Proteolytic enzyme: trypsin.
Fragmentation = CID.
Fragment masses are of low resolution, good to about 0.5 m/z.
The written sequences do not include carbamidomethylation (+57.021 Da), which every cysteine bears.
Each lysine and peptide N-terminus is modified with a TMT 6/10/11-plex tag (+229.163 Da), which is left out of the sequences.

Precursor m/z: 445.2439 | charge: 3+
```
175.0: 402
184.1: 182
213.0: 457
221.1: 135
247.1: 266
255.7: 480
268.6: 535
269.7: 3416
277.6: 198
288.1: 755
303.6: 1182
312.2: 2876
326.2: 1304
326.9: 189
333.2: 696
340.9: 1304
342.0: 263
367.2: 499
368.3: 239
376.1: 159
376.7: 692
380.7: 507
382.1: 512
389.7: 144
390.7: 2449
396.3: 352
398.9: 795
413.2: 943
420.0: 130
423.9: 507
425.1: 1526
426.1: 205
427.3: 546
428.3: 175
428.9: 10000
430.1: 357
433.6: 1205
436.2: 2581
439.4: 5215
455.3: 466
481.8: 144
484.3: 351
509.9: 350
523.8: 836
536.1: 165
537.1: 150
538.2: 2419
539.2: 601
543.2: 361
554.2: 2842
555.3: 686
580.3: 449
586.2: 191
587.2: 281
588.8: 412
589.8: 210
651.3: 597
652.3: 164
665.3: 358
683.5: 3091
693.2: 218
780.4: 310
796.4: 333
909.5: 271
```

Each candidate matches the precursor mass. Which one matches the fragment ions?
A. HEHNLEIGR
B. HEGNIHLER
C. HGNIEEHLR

Pick C, HGNIEEHLR.

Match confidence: 99%
Annotation: 175.0 = y1, 288.1 = y2, 425.1 = y3, 554.2 = y4, 683.5 = y5, 796.4 = y6, 484.3 = y8^2, 367.2 = b1, 538.2 = b3, 269.7 = b3^2, 651.3 = b4, 326.2 = b4^2, 780.4 = b5, 390.7 = b5^2, 909.5 = b6, 455.3 = b6^2, 523.8 = b7^2, 580.3 = b8^2, 665.3 = y5-H2O, 396.3 = a2, 439.4 = parent-H2O^3, 426.1 = y3 iso1, 539.2 = b3 iso1, 555.3 = y4 iso1, 652.3 = b4 iso1